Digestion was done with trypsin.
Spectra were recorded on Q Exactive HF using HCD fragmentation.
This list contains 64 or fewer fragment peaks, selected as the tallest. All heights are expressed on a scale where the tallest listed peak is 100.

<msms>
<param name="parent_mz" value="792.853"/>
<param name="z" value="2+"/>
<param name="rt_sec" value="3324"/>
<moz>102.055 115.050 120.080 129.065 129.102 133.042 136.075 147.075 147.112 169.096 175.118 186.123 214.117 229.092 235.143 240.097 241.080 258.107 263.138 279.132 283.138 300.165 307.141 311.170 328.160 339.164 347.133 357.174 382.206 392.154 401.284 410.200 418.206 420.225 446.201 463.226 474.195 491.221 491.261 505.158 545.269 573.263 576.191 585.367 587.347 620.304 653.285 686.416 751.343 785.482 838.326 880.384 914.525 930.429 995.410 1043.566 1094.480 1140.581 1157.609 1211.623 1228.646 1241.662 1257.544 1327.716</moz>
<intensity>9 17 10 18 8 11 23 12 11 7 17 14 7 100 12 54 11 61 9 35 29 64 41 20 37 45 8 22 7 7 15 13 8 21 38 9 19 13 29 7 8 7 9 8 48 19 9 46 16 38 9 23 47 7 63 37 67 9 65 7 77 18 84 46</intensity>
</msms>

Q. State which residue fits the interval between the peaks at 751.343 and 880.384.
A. For a gap of 129.041, the match is glutamate (E), with residue mass 129.043.

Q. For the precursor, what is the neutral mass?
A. 1583.691 Da, found by subtracting 1.00728 from the m/z and multiplying the difference by 2.

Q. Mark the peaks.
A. y1 147.112, y2 307.141, y3 420.225, y4 491.261, y5 620.304, y6 751.343, y7 880.384, y8 995.410, y9 1094.480, y10 1257.544, b2 115.050, b3 229.092, b4 328.160, b5 491.221, y1-18 129.102, b5-17 474.195, b6-17 573.263, a4 300.165, a5 463.226, internal-DEME 505.158, imm. E 102.055, imm. C(cam) 133.042, imm. Y 136.075

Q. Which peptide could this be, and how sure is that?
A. GGNVYVDEMEALC[Carbamidomethyl]K (firm, 99%)

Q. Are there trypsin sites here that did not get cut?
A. No.

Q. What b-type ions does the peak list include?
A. b2, b3, b4 and b5.

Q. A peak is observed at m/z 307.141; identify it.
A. The peak at m/z 307.141 is assigned to y2, which represents the last 2 residues (CK), charge 1+.

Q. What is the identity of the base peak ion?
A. m/z 229.092: b3, the first 3 residues (GGN), charge 1+.